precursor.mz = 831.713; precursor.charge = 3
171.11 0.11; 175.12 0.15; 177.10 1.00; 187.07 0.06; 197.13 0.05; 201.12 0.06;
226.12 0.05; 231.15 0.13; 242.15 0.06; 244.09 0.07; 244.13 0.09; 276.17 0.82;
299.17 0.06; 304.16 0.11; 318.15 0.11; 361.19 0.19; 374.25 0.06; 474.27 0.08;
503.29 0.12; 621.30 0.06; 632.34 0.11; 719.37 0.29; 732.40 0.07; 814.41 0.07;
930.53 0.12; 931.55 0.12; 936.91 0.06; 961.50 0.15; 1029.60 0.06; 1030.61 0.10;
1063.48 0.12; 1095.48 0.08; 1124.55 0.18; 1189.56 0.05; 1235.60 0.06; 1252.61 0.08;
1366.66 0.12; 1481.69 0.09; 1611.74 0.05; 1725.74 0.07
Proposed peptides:
1. [Carbamidomethyl]-FVGLM[Oxidation]FDEDNQYELSEERAK: likely, 75%
Precursor neutral mass: 2492.117 Da
Labelled peaks:
177.10: a1
276.17: a2
719.37: y6
361.19: b3
1124.55: y9
961.50: y8
1063.48: y18-CH4SO²⁺
503.29: y4
1366.66: y11
304.16: b2
171.11: internal GL
632.34: y5
318.15: internal GLM[Oxidation]
1481.69: y12
1095.48: y18²⁺
1252.61: y10
474.27: b4
1725.74: y14
936.91: y15²⁺
1235.60: y10-NH3
374.25: y3
201.12: y2-NH3
621.30: b5

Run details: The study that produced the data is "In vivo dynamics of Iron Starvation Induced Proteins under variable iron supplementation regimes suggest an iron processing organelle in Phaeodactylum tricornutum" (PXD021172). Organism: Phaeodactylum tricornutum. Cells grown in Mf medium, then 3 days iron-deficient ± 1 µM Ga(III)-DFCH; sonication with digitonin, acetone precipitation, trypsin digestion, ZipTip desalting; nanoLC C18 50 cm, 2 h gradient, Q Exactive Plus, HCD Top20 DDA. The sample: material: cells. Digestion: trypsin. Spectra from Q Exactive Plus.